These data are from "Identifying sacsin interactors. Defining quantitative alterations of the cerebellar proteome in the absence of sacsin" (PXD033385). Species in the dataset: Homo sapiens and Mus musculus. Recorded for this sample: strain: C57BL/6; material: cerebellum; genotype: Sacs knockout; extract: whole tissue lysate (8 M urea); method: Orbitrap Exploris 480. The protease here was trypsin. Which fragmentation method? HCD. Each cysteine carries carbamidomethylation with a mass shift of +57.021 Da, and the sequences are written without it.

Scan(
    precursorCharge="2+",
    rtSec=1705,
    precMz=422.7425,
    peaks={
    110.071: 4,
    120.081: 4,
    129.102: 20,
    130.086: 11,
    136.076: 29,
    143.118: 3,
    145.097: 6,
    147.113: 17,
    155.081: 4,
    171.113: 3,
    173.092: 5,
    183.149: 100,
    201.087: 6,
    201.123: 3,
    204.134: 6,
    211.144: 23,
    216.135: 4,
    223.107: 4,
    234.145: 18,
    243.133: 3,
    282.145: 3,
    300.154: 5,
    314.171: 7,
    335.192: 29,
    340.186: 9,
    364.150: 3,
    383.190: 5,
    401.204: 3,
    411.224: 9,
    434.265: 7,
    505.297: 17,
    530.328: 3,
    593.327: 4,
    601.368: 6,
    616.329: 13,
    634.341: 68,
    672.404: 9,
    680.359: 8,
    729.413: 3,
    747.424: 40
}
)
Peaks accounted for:
| m/z | ion |
|---|---|
| 129.102 | y1-H2O |
| 130.086 | y1-NH3 |
| 143.118 | int. AV-CO |
| 147.113 | y1 |
| 171.113 | int. AV |
| 173.092 | int. EA-CO |
| 183.149 | a2 |
| 201.087 | int. EA |
| 201.123 | int. VT |
| 211.144 | b2 |
| 216.135 | y2-H2O |
| 234.145 | y2 |
| 243.133 | int. IE |
| 282.145 | int. EAV-H2O |
| 300.154 | int. EAV |
| 314.171 | int. IEA |
| 335.192 | y3 |
| 340.186 | b3 |
| 401.204 | int. EAVT |
| 411.224 | b4 |
| 434.265 | y4 |
| 505.297 | y5 |
| 593.327 | b6-H2O |
| 616.329 | y6-H2O |
| 634.341 | y6 |
| 680.359 | b7-H2O |
| 729.413 | y7-H2O |
| 747.424 | y7 |
Assignment: PIEAVTSK (0.99)
Monoisotopic mass: 843.4702 Da
Share of listed intensity explained: 84%
Bonds covered: 7 of 7
From protein: Src substrate cortactin (Cttn, Q60598)
Taxon: Mus musculus
Peptide ends: one end was not made by the enzyme